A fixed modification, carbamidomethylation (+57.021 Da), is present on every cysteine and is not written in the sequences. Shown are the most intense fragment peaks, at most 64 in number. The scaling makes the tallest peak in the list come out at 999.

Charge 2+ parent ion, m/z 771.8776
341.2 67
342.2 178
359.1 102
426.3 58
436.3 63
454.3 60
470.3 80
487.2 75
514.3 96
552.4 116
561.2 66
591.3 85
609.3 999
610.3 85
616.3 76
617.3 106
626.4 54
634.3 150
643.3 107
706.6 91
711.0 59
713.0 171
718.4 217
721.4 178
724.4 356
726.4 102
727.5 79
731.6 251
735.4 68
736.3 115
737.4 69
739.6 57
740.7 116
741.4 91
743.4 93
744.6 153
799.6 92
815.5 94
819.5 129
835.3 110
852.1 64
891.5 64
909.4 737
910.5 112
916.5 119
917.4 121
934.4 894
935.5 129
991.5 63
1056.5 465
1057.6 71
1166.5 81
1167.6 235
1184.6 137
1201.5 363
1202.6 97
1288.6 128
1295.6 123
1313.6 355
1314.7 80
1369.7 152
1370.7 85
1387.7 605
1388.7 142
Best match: TKEQFGQDGPISVH (prob. 99%)
Mods: none | Molecular formula: C67H103N19O23 | Theoretical neutral mass: 1541.7474 Da | Precursor error: -4.4 ppm | Measured neutral mass: 1541.741 Da | Specificity: one end was not made by the enzyme
Annotated peaks:
- y6, 609.3
- b8, 934.4
- y9, 909.4
- b13, 1387.7
- y10, 1056.5
- b11, 1201.5
- y7, 724.4
- y12, 1313.6
- y11-NH3, 1167.6
- y3 or b3-NH3, 342.2
- y13++, 721.4
- b13-H2O, 1369.7
- b5, 634.3
- b13 13C, 1388.7
- y11, 1184.6
- b8 13C, 935.5
- b7, 819.5
- b12, 1288.6
- y12-H2O, 1295.6
- b8-NH3, 917.4
- b8-H2O, 916.5
- y5, 552.4
- y9 13C, 910.5
- b5-NH3, 617.3
- b3, 359.1
- b11 13C, 1202.6
- b13-H2O 13C, 1370.7
- y6 13C, 610.3
- y6-H2O, 591.3
- b4-NH3, 470.3
- y12 13C, 1314.7
- b5-H2O, 616.3
- b4, 487.2
- y10 13C, 1057.6
- b3-H2O, 341.2
- y9-H2O, 891.5
- b9, 991.5

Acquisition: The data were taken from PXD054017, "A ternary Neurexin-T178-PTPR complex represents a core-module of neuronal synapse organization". The study covers Mus musculus and Rattus norvegicus. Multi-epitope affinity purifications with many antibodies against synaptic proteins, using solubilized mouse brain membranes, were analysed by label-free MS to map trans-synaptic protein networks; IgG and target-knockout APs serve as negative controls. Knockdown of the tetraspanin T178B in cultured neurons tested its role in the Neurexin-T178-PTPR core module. Sample details: material: brain membrane fraction; treatment: affinity purification with anti-PTPRS; method: Orbitrap Elite, CID top10. Digestion of the proteins employed trypsin. Fragmentation technique: CID. Expect fragment mass errors of up to 0.5 m/z.